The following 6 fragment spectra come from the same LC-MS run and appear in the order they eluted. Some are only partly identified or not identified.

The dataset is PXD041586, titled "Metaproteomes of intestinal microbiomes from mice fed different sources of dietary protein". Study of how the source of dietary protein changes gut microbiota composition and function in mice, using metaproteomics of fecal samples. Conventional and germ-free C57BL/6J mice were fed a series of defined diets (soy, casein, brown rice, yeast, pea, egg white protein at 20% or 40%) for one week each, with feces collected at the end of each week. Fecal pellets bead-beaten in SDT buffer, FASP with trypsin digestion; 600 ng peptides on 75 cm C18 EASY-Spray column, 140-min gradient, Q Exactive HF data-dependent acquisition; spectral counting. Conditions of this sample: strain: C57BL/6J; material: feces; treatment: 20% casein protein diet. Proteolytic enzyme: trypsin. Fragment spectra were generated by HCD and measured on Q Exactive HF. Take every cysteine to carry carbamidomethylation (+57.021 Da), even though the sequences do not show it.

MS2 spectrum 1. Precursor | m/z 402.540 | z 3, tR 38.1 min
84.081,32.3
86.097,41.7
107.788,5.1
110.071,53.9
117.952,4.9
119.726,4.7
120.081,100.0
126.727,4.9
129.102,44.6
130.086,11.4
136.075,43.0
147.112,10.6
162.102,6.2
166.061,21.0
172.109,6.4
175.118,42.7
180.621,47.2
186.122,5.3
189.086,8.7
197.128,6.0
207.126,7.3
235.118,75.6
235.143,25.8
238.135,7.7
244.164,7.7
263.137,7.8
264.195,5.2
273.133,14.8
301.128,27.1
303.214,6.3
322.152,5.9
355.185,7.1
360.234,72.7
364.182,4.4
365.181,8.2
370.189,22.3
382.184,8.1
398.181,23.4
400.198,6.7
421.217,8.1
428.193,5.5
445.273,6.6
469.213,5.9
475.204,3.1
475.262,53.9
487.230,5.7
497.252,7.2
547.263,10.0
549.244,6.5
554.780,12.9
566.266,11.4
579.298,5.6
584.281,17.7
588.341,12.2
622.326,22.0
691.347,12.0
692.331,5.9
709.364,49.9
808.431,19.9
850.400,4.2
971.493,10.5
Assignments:
- 120.081: imm F
- 235.118: b2
- 360.234: y3
- 110.071: imm H
- 475.262: y4
- 709.364: y6
- 180.621: y3^2
- 136.075: imm Y
- 175.118: y1
- 84.081: imm K-NH3
- 301.128: int. HY
- 235.143: int. YV-CO
- 398.181: b3
- 370.189: a3
- 622.326: y5
- 808.431: y7
- 584.281: b5
- 273.133: int. HY-CO
- 554.780: y9^2
- 691.347: y6-H2O
- 566.266: b5-H2O
- 971.493: y8
- 263.137: int. YV
- 238.135: y4^2
- 207.126: a2
- 497.252: b4
- 355.185: y6^2
- 400.198: int. HYV
- 172.109: y3-NH3^2
- 303.214: y2
- 692.331: y6-NH3
- 487.230: int. HYVS
- 186.122: int. GK
Possible identities:
1) PHYVSFDGKR 99%
Calculated monoisotopic mass: 1204.5989 Da
Matched intensity: 76%
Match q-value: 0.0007
Source protein: Mucin-2 (Fcgbp, E9Q9C6)

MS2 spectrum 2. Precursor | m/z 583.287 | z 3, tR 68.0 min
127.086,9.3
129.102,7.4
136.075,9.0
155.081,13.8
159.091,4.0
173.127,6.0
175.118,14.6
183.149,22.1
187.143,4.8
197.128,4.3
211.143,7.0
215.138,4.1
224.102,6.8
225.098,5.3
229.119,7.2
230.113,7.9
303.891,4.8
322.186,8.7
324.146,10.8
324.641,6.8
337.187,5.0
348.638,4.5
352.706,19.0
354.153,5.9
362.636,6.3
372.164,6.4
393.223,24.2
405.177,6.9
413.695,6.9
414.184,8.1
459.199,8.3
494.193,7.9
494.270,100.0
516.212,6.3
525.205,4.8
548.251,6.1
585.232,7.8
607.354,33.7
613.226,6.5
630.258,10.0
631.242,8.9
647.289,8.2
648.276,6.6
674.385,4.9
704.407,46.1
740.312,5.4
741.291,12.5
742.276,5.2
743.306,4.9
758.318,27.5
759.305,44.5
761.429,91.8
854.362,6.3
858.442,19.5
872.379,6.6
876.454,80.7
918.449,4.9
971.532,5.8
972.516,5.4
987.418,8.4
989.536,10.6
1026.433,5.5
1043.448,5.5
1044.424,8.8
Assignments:
- 494.270: y4
- 761.429: y7
- 876.454: y8
- 704.407: y6
- 759.305: b7
- 607.354: y5
- 393.223: y3
- 183.149: int. PI-CO
- 858.442: y8-H2O
- 352.706: y6^2
- 175.118: y1
- 155.081: int. GP
- 741.291: b7-H2O
- 989.536: y9
- 127.086: int. GP-CO
- 631.242: b6
- 1044.424: b10
- 322.186: y2
- 987.418: b9
- 459.199: b4
- 229.119: int. LD
- 211.143: int. PI
- 872.379: b8
- 372.164: b3
- 516.212: b5
- 354.153: b3-H2O
- 971.532: y9-H2O
- 1026.433: b10-H2O
- 972.516: y9-NH3
- 225.098: int. SH
- 742.276: b7-NH3
- 187.143: int. IT-CO
- 197.128: int. IT-H2O
- 215.138: int. IT
Possible identities:
1) FSHSGN[Deamidated]QLDGPITAFR 65%
2) FSHSGNQ[Deamidated]LDGPITAFR 20%
3) FSHSGNQLDGPITAFR selected as M+1 15%
Source protein: Zymogen granule membrane protein 16 (Zg16, Q8K0C5)

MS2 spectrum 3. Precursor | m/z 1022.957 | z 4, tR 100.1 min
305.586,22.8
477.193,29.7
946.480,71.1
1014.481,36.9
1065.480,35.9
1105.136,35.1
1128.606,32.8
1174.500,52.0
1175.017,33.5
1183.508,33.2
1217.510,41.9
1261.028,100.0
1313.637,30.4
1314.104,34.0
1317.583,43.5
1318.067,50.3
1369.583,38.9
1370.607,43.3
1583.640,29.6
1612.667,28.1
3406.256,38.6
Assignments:
- 1261.028: y21^2
- 946.480: y8
- 1317.583: y22^2
- 1217.510: y20^2
- 1065.480: y17^2
- 477.193: int. PTYD
Possible identities:
1) ASPTSDFASPTYDLISSGCCQDETCKVYPLFGHYGR selected as M+2 60%

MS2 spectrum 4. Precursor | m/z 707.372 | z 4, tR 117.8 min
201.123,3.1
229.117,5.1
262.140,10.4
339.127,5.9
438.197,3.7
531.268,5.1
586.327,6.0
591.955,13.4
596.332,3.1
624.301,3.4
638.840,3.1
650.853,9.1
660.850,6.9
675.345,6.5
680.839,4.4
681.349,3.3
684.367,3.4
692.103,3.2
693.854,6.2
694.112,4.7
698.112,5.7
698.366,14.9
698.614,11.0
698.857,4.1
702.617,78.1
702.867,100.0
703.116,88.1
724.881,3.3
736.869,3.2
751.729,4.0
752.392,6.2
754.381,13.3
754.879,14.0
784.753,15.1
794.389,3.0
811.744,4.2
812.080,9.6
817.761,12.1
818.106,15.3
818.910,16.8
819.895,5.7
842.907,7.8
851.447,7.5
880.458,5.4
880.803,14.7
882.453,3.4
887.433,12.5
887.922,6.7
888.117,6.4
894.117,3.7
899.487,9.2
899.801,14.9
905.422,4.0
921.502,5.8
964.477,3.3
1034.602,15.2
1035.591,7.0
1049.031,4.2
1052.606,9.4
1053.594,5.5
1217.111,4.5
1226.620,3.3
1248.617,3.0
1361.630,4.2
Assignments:
- 702.867: precursor-NH3^4
- 703.116: precursor-NH3^4 M+1
- 702.617: precursor-H2O^4
- 818.910: y13^2
- 1034.602: b10-H2O
- 784.753: y19^3
- 754.879: y12^2 M+1
- 591.955: y14^3
- 754.381: y12^2
- 887.433: y14^2
- 817.761: b21^3
- 262.140: y2
- 1052.606: b10
- 899.487: y23^3
- 650.853: b12-H2O^2
- 851.447: y21^3
- 1035.591: b10-NH3
- 675.345: y5
- 586.327: b11-H2O^2
- 921.502: b9-H2O
- 880.458: y22^3
- 229.117: int. ID
- 531.268: y8^2
- 1217.111: b21-H2O^2
- 680.839: y11^2
- 1049.031: y17^2
- 751.729: y18^3
- 905.422: y7
- 624.301: y10^2
- 724.881: b13-NH3^2
- 201.123: int. TV
- 638.840: y21^4
Possible identities:
1) EGSTVVRPLLHEFLADRETWNIDK selected as M+1 99%
Calculated monoisotopic mass: 2824.4508 Da
Matched intensity: 71%
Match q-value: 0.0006
Source protein: Sucrase-isomaltase, intestinal (Mgam, A0A571BF69)

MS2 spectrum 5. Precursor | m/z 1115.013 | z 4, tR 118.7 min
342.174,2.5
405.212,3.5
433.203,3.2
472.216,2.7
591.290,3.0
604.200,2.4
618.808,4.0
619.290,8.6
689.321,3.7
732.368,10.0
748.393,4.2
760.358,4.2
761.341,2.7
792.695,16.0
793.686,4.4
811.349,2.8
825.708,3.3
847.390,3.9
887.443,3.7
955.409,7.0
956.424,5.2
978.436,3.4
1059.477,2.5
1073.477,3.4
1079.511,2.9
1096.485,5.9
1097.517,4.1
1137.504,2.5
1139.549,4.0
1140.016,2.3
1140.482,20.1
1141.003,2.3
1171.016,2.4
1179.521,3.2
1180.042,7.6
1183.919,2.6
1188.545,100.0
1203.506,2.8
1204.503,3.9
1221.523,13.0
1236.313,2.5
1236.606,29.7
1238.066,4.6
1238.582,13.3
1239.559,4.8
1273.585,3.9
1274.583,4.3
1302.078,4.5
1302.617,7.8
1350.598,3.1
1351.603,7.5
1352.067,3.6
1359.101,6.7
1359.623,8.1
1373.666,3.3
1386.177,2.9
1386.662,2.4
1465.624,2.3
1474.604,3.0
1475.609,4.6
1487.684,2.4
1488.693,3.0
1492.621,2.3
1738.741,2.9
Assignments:
- 1188.545: y21^2
- 1236.606: y10
- 792.695: y21^3
- 1221.523: b10
- 732.368: b6
- 619.290: b5
- 1180.042: y21-NH3^2
- 1359.101: y25^2
- 1096.485: y19^2
- 1238.066: y22^2
- 1475.609: b13-NH3
- 1302.078: y24^2
- 748.393: y6
- 760.358: y20^3
- 1139.549: y9
- 618.808: y10^2
- 1204.503: b10-NH3
- 1273.585: y23^2
- 847.390: b7
- 405.212: a4
- 978.436: b8
- 1373.666: y11
- 825.708: y22^3
- 1179.521: y21-H2O^2
- 433.203: b4
- 1350.598: y25-NH3^2
- 1474.604: b13-H2O
- 1488.693: y12 M+1
- 591.290: a5
- 1738.741: b15
- 1203.506: b10-H2O
- 472.216: int. DGLW
- 1059.477: y18-NH3^2
- 342.174: int. VNGA
- 604.200: int. PSGCSD
- 1487.684: y12
- 1492.621: b13
- 1140.016: y20^2
Possible identities:
1) FDGLWIDMNEPSSFVNGAVPSGCSDATLNHPPYMPYLEAR selected as M+2 80%
2) FDGLWIDMNEPSSFVN[Deamidated]GAVPSGCSDATLNHPPYMPYLEAR selected as M+1 10%
Either deamidation, or the instrument picked a heavier isotope.
Source protein: Sucrase-isomaltase, intestinal (Mgam, A0A571BF69)

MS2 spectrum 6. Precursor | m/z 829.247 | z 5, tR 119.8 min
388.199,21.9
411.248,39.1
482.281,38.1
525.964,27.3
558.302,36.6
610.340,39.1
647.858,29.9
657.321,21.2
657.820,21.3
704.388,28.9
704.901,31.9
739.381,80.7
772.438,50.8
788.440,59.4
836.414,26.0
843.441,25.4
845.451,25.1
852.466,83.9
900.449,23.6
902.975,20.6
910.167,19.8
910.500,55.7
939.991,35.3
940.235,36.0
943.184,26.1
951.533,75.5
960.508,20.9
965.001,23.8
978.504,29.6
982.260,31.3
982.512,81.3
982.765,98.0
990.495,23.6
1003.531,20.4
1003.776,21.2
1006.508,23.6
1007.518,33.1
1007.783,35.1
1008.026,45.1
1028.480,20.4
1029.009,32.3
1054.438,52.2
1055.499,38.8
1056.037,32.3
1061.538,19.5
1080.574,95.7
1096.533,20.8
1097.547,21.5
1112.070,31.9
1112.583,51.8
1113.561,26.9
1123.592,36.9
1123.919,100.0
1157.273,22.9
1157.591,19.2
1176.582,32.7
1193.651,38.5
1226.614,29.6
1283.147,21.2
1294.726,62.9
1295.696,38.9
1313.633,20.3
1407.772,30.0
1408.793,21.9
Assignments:
- 1123.919: y30^3 M+1
- 1080.574: y9
- 852.466: y7
- 739.381: y6
- 951.533: y8
- 1294.726: y11
- 788.440: y14^2
- 910.500: y24^3 M+1
- 772.438: b7
- 411.248: y3
- 610.340: y5
- 1193.651: y10
- 482.281: y4
- 1123.592: y30^3
- 939.991: b17-NH3^2
- 1112.070: b20^2
- 1407.772: y12
- 647.858: y11^2
- 704.388: y12^2
- 525.964: y14^3
- 1113.561: b10
- 943.184: y25^3
- 845.451: y15^2
- 388.199: int. VCK
- 657.820: b12^2 M+1
- 657.321: b12^2
- 1283.147: b23^2
- 1096.533: b10-NH3
- 902.975: y16^2
- 1313.633: b12
- 910.167: y24^3
Possible identities:
1) ITAVCKVPDEAEVVVERDVILDNPALTLEVLEQAHVR selected as M+2 99%
Calculated monoisotopic mass: 4139.1936 Da
Matched intensity: 54%
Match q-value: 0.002
Source protein: Protein-glutamine gamma-glutamyltransferase E (Tgm3, Q08189)